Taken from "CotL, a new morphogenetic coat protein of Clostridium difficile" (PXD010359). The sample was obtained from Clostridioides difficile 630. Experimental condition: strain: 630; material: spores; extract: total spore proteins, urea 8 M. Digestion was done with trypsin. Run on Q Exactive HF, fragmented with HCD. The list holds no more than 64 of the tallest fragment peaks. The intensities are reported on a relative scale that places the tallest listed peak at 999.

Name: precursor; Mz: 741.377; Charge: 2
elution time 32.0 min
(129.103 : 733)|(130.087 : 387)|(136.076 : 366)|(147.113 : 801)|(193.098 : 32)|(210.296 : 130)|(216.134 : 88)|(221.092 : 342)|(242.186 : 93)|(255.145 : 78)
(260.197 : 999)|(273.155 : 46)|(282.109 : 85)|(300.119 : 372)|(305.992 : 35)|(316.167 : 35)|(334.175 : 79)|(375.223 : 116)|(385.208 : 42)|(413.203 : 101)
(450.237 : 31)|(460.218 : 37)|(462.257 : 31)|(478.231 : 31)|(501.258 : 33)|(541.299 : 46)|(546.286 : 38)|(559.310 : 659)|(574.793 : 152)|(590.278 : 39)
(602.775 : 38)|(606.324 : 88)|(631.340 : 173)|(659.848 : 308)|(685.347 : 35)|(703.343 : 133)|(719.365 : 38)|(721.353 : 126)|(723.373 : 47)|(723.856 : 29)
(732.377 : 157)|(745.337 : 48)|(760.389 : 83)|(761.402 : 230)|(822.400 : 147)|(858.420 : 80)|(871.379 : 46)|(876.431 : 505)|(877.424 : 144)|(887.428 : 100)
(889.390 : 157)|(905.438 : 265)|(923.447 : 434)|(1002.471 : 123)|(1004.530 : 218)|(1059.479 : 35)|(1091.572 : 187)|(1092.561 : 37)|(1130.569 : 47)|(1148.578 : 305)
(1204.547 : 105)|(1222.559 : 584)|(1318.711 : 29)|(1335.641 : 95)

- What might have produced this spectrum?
  YGLGSKDTTPSDIK (99%)

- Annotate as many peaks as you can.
  129.103 is y1-H2O+; 130.087 is y1-NH3+; 136.076 is Imm-Y; 147.113 is y1+; 193.098 is a2+; 216.134 is SK internal; 221.092 is b2+; 242.186 is y2-H2O+; 255.145 is GSK-H2O internal; 260.197 is y2+; 273.155 is GSK internal; 282.109 is PSD-H2O internal; 300.119 is PSD internal; 316.167 is b3-H2O+; 334.175 is b3+; 375.223 is y3+; 413.203 is PSDI internal; 450.237 is a5+; 460.218 is b5-H2O+; 462.257 is y4+; 478.231 is b5+; 541.299 is y5-H2O+; 546.286 is y10++; 559.310 is y5+; 574.793 is y11++; 602.775 is b12-H2O++; 606.324 is b6+; 631.340 is y12++; 659.848 is y13++; 703.343 is b7-H2O+; 721.353 is b7+; 732.377 is precursor-H2O++; 761.402 is y7+; 822.400 is b8+; 858.420 is y8-H2O+; 876.431 is y8+; 905.438 is b9-H2O+; 923.447 is b9+; 1004.530 is y9+; 1130.569 is y11-H2O+; 1148.578 is y11+; 1204.547 is b12-H2O+; 1222.559 is b12+; 1335.641 is b13+

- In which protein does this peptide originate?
  Pyruvate:ferredoxin oxidoreductase (pfo, Q183B6), residues 362 to 375.

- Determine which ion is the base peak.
  The peak at m/z 260.197 is y2+: the last 2 residues (IK), charge 1+.

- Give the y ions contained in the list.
  y1, y2, y3, y4, y5, y7, y8, y9, y10, y11, y12 and y13.